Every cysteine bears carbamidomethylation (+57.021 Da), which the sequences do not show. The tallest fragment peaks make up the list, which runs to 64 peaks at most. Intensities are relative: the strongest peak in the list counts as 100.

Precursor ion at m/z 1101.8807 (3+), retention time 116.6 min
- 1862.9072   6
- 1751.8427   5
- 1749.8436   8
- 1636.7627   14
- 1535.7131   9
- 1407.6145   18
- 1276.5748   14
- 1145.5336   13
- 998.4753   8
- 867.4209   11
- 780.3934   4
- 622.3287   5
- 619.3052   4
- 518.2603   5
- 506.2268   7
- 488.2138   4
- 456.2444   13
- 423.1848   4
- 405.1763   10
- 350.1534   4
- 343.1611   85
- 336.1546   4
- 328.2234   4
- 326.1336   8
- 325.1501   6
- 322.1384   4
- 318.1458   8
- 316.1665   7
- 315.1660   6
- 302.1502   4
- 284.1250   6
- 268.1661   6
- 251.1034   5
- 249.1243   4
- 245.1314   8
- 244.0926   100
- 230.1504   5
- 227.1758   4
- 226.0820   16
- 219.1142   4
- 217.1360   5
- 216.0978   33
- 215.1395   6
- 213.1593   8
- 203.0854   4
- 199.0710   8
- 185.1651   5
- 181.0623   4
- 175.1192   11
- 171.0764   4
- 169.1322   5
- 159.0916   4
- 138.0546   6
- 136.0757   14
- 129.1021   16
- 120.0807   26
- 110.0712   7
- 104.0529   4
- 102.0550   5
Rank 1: NEVLMAFTSYATIILTKMMFMSSATAFQR
Estimated confidence: high, 99%
Mass error: -0.3 ppm
Intensity explained: 83%
Bond coverage: 15 of 28
Protein match: Microsomal glutathione S-transferase 1 (Mgst1, Q91VS7)
Position in protein: 10-38
Protein's organism: Mus musculus
Cleavage: one end was not made by the enzyme
Order taken from the database: N1-E2, M5-I13, S23-A24, T25-Q28
Assigned peaks:
y1: 175.1192
y5: 622.3287
y7: 780.3934
y8: 867.4209
y9: 998.4753
y10: 1145.5336
y11: 1276.5748
y12: 1407.6145
y13: 1535.7131
y14: 1636.7627
y15: 1749.8436
y16: 1862.9072
b2: 244.0926
b3: 343.1611
b4: 456.2444
b2-H2O: 226.0820
b3-H2O: 325.1501
b3-NH3: 326.1336
a2: 216.0978
a3: 315.1660
int(VL-CO): 185.1651
int(MA): 203.0854
int(VL): 213.1593
int(TI): 215.1395
int(LM-CO): 217.1360
int(AF): 219.1142
int(II): 227.1758
int(TK): 230.1504
int(LM): 245.1314
int(FT): 249.1243
int(SY): 251.1034
int(LMA): 316.1665
int(FTS-H2O): 318.1458
int(SYA): 322.1384
int(TII): 328.2234
int(FTS): 336.1546
int(MAF): 350.1534
int(TSYA): 423.1848
immonium E: 102.0550
immonium M: 104.0529
immonium F: 120.0807
immonium Y: 136.0757

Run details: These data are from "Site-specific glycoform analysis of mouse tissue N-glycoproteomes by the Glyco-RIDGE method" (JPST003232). Sampled organism(s): Mus musculus. The study maps site-specific N-glycoforms across six mouse tissues (kidney, liver, pancreas, spleen, stomach, testis) to compare glycan heterogeneity between tissues. It uses an MS1-based glycopeptide detection method (Glyco-RIDGE). Glycopeptides were desialylated and some were fractionated on reversed-phase (ODS) before LC-MS. Recorded for this sample: material: liver. Cleaved with trypsin. Acquired on LTQ Orbitrap Velos.